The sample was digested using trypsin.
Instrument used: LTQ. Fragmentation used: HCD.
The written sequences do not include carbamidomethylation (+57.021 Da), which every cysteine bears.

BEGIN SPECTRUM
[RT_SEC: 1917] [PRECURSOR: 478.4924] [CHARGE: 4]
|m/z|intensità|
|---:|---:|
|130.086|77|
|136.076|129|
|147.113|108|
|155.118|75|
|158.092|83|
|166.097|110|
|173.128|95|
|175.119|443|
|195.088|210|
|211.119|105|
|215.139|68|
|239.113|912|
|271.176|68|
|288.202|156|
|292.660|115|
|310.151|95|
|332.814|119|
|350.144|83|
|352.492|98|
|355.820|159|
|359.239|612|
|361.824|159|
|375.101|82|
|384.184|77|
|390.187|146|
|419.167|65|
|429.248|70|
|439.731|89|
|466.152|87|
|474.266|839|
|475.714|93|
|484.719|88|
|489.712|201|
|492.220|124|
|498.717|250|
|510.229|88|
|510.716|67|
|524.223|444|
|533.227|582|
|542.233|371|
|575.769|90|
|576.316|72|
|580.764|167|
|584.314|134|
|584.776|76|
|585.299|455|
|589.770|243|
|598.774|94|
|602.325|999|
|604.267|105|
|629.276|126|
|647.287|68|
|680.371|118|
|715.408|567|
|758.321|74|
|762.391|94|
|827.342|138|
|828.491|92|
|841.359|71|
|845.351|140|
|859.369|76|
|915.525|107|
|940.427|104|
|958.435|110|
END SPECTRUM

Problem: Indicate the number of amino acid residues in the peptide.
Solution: Peptide length = 17 residues.

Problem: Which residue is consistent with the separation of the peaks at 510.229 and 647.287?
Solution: Taking the difference yields 137.058, in agreement with histidine (H), residue mass 137.059.

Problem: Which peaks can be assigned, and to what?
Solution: 175.119 is y1, 288.202 is y2, 359.239 is y3, 474.266 is y4, 602.325 is y5, 715.408 is y6, 828.491 is y7, 915.525 is y8, 584.314 is y10 2+, 239.113 is b2, 510.229 is b5, 647.287 is b6, 859.369 is b8, 498.717 is b9 2+, 332.814 is b9 3+, 542.233 is b10 2+, 361.824 is b10 3+, 598.774 is b11 2+, 158.092 is y1-NH3, 271.176 is y2-NH3, 585.299 is y5-NH3, 292.660 is y5-H2O 2+, 492.220 is b5-H2O, 629.276 is b6-H2O, 841.359 is b8-H2O, 489.712 is b9-H2O 2+, 533.227 is b10-H2O 2+, 589.770 is b11-H2O 2+, 211.119 is a2, 350.144 is HPD internal

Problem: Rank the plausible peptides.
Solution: HTPSSHPDHSLLQDALR
Match confidence: confident, 99%